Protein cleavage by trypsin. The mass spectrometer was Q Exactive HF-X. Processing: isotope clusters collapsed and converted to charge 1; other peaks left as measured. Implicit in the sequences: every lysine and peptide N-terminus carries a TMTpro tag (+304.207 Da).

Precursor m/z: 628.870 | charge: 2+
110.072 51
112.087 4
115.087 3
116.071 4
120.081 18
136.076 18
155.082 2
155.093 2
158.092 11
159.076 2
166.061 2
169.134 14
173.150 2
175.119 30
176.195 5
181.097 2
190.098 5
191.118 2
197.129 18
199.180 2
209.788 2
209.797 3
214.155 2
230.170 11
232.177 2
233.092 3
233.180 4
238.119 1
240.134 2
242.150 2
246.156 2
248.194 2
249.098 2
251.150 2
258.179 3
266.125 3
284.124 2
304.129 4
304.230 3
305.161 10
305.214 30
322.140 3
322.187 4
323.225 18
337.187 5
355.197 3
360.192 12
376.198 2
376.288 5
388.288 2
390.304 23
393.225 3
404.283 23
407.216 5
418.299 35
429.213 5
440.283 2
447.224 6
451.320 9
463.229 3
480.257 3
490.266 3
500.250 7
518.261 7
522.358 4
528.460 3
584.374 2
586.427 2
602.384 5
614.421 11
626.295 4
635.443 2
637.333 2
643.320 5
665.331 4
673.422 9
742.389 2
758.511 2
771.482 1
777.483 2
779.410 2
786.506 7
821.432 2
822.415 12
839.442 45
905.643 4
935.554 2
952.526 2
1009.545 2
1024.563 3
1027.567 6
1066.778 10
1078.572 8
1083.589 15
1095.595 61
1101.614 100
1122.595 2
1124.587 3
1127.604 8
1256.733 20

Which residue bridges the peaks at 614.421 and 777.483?
gap=163.062; residue=tyrosine (Y); residue mass=163.063

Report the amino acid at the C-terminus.
Arginine, R.

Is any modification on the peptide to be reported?
Modifications to report: none.

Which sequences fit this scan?
IPVYSAFR
Match confidence: confident

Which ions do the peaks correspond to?
y7 (839.442), b1 (418.299), y1 (175.119), cleaved tag (305.214), a1 (390.304), precursor (1256.733), Imm-F (120.081), Imm-Y (136.076), internal PVY (360.192), y7-NH3 (822.415), b3 (614.421), y1-NH3 (158.092), y2-NH3 (305.161), internal PVYSA (518.261), internal PVYS (447.224), y5 (643.320), internal YSA-H2O (304.129), y5-NH3 (626.295), y2 (322.187), Imm-R-NH3 (112.087), internal PVYSAF (665.331), y4 (480.257), y3 (393.225), y4-NH3 (463.229), internal YSA (322.140), b4 (777.483), y6 (742.389), y7-H2O (821.432), y3-NH3 (376.198), b6 (935.554), a3 (586.427)

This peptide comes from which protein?
Endonuclease domain-containing 1 protein (ENDOD1, O94919), residues 75 to 82.

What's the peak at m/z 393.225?
The identity of the m/z 393.225 peak is y3: the last 3 residues (AFR), charge 1+.